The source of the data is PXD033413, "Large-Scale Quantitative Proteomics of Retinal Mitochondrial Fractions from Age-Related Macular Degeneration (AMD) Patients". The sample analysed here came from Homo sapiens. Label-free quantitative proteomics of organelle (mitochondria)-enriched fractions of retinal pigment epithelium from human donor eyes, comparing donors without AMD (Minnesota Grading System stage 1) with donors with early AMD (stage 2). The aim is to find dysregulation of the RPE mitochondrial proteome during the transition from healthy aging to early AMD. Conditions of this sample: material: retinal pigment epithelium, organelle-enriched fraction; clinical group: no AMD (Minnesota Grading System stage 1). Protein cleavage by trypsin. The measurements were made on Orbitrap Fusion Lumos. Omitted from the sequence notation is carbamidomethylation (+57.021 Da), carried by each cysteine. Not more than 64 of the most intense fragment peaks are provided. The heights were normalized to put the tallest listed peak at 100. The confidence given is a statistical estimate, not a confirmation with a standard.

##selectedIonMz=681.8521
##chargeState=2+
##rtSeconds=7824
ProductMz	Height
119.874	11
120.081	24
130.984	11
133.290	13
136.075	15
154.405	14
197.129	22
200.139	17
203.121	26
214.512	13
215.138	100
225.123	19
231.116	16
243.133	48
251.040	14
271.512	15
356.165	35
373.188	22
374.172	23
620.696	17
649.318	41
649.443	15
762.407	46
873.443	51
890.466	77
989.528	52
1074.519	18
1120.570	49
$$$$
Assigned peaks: 649.318 [y5], 762.407 [y6 +L], 890.466 [y7 +Q], 989.528 [y8 +V], 1120.570 [y9 +M], 243.133 [b2 +EL], 374.172 [b3 +M], 373.188 [y6-NH3++], 873.443 [y7-NH3], 225.123 [b2-H2O], 356.165 [b3-H2O], 215.138 [a2], 203.121 [int. MV-CO], 231.116 [int. MV]
Match: ELMVQLEELMK (99%)
Modifications: none | Elemental formula: C59H103N13O19S2 | Error: -2.8 ppm | Intensity explained: 73% | Backbone bonds with an ion: 5 of 10 | Taxon: Homo sapiens | Observed mass: 1361.690 Da | Residues whose order the peaks leave open: E1-L2, E7-K11